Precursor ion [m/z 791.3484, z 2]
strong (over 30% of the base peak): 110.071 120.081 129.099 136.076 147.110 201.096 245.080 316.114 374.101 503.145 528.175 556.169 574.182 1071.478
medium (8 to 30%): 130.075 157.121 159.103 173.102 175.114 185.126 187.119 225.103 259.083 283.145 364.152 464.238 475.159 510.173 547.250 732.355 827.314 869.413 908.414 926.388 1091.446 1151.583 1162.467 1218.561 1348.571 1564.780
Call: AEYFYCTVENASGK
ID confidence: possible, 60%
Measured neutral mass: 1580.682 Da
Assigned peaks:
120.081 immonium F
136.076 immonium Y
364.152 b3
908.414 y9
1071.478 y10
1218.561 y11

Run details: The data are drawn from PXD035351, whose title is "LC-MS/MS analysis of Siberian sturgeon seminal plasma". Sample: Acipenser baerii. Seminal plasma by double centrifugation, 3 kDa concentration; TCEP reduction, MMTS alkylation, trypsin digestion, HLB desalting; Evosep One with C18 column, Orbitrap Exploris 480 DDA HCD, four MS1 ranges (350-600, 600-800, 800-1400, 350-1400 m/z). Conditions of this sample: material: seminal plasma; treatment: LH-RH injection. The digesting enzyme was trypsin. Mass spectrometer: Orbitrap Exploris 480.